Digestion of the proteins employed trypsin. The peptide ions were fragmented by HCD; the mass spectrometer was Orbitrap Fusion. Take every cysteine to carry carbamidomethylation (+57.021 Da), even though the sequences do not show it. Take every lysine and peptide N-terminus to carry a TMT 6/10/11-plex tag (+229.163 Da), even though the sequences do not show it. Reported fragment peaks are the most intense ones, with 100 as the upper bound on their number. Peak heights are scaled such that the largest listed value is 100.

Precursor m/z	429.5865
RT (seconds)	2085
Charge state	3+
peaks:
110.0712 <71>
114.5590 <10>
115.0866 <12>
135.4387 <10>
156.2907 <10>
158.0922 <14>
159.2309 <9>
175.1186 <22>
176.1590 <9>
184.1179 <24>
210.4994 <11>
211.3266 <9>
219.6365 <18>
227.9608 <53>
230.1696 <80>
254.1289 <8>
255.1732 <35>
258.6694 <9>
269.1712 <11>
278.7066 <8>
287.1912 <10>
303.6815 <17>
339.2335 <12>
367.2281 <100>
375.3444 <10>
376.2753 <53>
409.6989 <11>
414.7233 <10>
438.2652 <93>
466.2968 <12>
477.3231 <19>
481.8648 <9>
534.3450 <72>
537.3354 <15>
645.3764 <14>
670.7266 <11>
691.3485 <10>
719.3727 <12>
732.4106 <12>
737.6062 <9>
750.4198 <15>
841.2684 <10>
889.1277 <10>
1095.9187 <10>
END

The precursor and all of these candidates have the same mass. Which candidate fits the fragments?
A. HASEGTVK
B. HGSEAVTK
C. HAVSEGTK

C
Matched fragment ions of the b and y series: 5 for A, 4 for B and 10 for C.

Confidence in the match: 99%
Peaks accounted for: y1 +K = 376.2753, y2 +T = 477.3231, y3 +G = 534.3450, y5 +SE = 750.4198, b1 +H = 367.2281, b1²⁺ = 184.1179, b2 +A = 438.2652, b2²⁺ = 219.6365, b3 +V = 537.3354, b3²⁺ = 269.1712, y3-H2O²⁺ = 258.6694, y4-H2O = 645.3764, y5-H2O = 732.4106, b4-H2O²⁺ = 303.6815, a1 = 339.2335, Imm-H = 110.0712, intact tag = 230.1696